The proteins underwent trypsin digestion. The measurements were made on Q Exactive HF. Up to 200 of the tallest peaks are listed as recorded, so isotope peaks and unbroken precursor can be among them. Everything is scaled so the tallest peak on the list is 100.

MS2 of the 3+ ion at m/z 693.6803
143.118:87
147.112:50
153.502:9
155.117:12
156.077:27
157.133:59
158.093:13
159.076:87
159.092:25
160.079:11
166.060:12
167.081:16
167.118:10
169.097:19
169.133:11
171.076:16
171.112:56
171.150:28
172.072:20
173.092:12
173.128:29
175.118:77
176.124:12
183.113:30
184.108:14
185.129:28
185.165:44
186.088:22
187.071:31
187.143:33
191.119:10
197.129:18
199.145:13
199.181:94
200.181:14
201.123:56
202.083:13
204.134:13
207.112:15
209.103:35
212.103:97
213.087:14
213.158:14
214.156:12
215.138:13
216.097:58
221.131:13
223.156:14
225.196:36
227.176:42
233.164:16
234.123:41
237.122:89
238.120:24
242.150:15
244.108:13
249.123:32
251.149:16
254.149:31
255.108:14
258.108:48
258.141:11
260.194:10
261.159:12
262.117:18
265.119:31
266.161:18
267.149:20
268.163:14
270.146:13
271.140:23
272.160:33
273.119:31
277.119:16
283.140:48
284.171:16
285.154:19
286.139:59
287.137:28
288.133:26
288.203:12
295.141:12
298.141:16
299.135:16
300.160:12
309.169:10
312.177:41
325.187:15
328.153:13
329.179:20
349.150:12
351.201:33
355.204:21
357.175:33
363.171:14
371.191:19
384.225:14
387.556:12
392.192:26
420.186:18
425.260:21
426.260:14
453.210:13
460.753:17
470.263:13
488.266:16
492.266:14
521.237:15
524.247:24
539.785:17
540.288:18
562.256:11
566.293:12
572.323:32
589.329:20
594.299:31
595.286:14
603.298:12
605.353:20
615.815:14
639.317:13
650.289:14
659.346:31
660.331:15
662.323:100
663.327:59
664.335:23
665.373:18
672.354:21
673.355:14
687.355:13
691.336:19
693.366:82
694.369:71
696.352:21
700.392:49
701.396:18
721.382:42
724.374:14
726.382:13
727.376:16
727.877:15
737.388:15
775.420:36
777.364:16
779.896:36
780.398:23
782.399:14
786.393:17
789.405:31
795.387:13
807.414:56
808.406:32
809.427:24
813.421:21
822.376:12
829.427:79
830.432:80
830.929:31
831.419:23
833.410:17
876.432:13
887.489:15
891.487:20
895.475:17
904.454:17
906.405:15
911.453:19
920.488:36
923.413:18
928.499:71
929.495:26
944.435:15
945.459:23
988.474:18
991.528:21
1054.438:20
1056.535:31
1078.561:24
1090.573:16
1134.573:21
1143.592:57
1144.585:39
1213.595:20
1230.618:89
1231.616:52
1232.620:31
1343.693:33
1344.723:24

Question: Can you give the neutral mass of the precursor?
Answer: 2078.019 Da, found by subtracting 1.00728 from the m/z and multiplying the difference by 3.

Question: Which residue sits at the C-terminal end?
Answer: Arginine, written R.

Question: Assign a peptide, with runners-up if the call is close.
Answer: ASNFTSQLSSQVEQFLHR
Match confidence: firm

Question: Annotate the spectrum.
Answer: 1230.618 [y10]; 159.076 [b2]; 830.432 [y14²⁺]; 829.427 [y6]; 175.118 [y1]; 928.499 [y7]; 1143.592 [y9]; 1231.616 [y10 iso1]; 700.392 [y5]; 312.177 [y2]; 779.896 [y13²⁺]; 357.175 [int(QVE)]; 1343.693 [y11]; 572.323 [y4]; 273.119 [b3]; 830.929 [y14²⁺ iso1]; 1232.620 [y10 iso2]; 929.495 [y7 iso1]; 392.192 [a4]; 780.398 [y13²⁺ iso1]; 425.260 [y3]; 672.354 [y11²⁺]; 329.179 [int(SQL)]; 1213.595 [y10-NH3]; 420.186 [b4]; 701.396 [y5 iso1]; 727.376 [y12-H2O²⁺]; 944.435 [b17-NH3²⁺]; 727.877 [y12-H2O²⁺ iso1]; 521.237 [b5]; 255.108 [b3-H2O]; 615.815 [y10²⁺]; 158.093 [y1-NH3]; 349.150 [int(SNF)]; 176.124 [y1 iso1]; 160.079 [b2 iso1]

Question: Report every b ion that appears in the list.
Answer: b2, b3, b4 and b5.

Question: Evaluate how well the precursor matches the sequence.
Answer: We calculate m/z 693.6800, so the error is +0.5 ppm.

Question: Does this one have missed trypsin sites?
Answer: No, none.

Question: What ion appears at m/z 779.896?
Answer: The ion observed at m/z 779.896 is y13²⁺. It represents the last 13 residues (SQLSSQVEQFLHR), charge 2+.